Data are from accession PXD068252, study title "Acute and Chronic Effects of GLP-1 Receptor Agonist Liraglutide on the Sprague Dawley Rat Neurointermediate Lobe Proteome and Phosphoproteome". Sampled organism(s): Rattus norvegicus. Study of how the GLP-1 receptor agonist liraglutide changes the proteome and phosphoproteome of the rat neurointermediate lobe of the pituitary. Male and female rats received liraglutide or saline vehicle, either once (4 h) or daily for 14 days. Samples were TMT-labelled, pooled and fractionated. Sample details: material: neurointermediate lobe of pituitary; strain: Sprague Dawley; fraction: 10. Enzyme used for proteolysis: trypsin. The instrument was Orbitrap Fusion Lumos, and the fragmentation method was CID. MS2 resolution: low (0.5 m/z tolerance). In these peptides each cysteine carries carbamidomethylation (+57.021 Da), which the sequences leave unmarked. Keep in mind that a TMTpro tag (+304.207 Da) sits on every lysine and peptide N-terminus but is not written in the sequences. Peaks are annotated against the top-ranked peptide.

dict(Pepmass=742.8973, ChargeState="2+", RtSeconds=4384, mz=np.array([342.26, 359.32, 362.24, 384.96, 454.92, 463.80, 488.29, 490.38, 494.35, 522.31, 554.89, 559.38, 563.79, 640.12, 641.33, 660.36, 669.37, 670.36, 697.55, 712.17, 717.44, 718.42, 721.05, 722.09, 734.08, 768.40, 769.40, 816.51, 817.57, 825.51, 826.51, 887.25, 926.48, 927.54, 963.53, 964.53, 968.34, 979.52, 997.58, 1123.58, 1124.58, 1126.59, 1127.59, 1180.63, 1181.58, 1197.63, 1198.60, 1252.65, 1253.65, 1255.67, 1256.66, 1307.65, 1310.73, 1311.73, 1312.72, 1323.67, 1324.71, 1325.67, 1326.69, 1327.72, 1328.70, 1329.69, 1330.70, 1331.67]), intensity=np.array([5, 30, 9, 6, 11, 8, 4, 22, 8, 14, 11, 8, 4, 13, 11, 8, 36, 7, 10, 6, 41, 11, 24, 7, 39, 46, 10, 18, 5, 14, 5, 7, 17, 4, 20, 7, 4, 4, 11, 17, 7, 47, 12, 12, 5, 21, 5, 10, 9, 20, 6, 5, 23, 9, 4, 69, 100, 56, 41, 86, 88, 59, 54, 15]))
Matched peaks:
  359.32 y_3 +ALR
  488.29 y_4 +E
  559.38 y_5 +A
  660.36 y_6 +T
  717.44 y_7 +G
  816.51 y_8 +V
  963.53 y_9 +F
  1123.58 y_10 +C
  362.24 b_1 +G
  522.31 b_2 +C
  669.37 b_3 +F
  768.40 b_4 +V
  825.51 b_5 +G
  926.48 b_6 +T
  997.58 b_7 +A
  1126.59 b_8 +E
  1197.63 b_9 +A
  1310.73 b_10 +L
  342.26 y_3-17
  979.52 b_7-18
  494.35 a_2
  734.08 prec-18(2+)
  670.36 b_3 iso1
  718.42 y_7 iso1
  769.40 b_4 iso1
  817.57 y_8 iso1
  826.51 b_5 iso1
  927.54 b_6 iso1
  964.53 y_9 iso1
  1124.58 y_10 iso1
  1127.59 b_8 iso1
  1198.60 b_9 iso1
  1311.73 b_10 iso1
Sequences that fit:
- GCFVGTAEALR	0.99
Mods: only the fixed ones
Elemental formula: C58[13C]7H106N16[15N]2O19S
Mass error: +1.5 ppm
Explained intensity: 40%
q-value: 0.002
From protein: Oxytocin-neurophysin 1 (Oxt, P01179)
Cleavage: one end was not made by the enzyme